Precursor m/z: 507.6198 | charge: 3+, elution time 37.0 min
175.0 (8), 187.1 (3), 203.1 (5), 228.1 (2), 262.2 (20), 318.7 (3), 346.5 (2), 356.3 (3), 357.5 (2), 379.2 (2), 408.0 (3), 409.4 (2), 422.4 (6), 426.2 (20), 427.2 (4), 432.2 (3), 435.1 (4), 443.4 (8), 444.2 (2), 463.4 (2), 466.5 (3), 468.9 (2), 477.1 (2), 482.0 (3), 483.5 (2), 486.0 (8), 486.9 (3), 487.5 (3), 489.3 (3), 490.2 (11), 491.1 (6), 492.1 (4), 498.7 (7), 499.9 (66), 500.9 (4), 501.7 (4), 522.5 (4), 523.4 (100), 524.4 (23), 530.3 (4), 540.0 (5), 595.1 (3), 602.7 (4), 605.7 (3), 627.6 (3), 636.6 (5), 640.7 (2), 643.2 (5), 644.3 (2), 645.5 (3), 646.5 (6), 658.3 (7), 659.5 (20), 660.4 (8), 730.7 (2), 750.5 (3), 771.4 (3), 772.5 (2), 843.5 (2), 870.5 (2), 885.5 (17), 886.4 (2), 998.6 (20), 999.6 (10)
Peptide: KIDTAEINIPPGPR
Confidence in the match: secure, 99%
Mods: none; Formula: C67H113N19O21; Theoretical neutral mass: 1519.8358 Da; Precursor error: +1.1 ppm; Explained intensity: 63%; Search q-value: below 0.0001; Protein match: Energy-dependent translational throttle protein EttA (ettA, U1F9B2); Location: 305-318; Protein's organism: Cutibacterium granulosum; Measured neutral mass: 1519.838 Da; Order taken from the database: K1-E6, P11-P13
Peak identities: y(1)+ at 175.0, y(4)+ at 426.2, y(5)+ at 523.4, y(5)++ at 262.2, y(6)+ at 636.6, y(7)+ at 750.5, b(6)+ at 658.3, b(7)+ at 771.4, b(8)+ at 885.5, b(8)++ at 443.4, b(9)+ at 998.6, b(9)++ at 499.9, y(4)-NH3+ at 409.4, y(4)+ isotope at 427.2, y(5)+ isotope at 524.4, b(7)+ isotope at 772.5, b(8)+ isotope at 886.4, b(9)+ isotope at 999.6

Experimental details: Sampled organism(s): Cutibacterium granulosum DSM 20700. Protein digestion was performed with trypsin. For these measurements the instrument was Orbitrap Fusion Lumos and fragmentation was done by CID. Fragments were measured at unit resolution, so match them within 0.5 m/z.